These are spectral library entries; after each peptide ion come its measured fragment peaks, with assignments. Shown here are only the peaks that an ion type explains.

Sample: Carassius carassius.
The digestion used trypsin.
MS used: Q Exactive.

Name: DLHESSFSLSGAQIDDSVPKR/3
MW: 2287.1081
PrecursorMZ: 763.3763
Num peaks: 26
175.12 27 y1
200.10 7 int. AQ
201.12 7 a2
216.10 7 int. SGA
226.16 7 int. PK
366.18 23 b3
400.27 59 y3
465.26 6 y8++
499.74 8 b9-H2O++
520.28 10 y9-H2O++
571.76 10 b11-H2O++
586.37 26 y5
669.28 10 b6
687.34 12 y19+++
701.39 27 y6
798.33 8 b7-H2O
816.42 100 y7
885.37 31 b8-H2O
903.38 36 b8
929.52 73 y8
1057.56 42 y9
1185.63 11 y11
1231.56 16 b12
1272.65 16 y12
1359.60 14 b13
2288.10 93 precursor
Probability correct: 99%

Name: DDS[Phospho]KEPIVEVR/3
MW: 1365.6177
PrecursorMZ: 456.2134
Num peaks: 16
158.09 4 y1-NH3
175.12 18 y1
229.12 4 int. VE
274.19 34 y2
327.64 11 b6-H3PO4++
376.63 9 b6++
403.23 35 y3
428.18 4 b4-H3PO4
502.30 100 y4
557.22 13 b5-H3PO4
615.38 5 y5
654.27 18 b6-H3PO4
655.19 18 b5
712.43 12 y6
752.25 7 b6
767.36 4 b7-H3PO4
Probability correct: 99%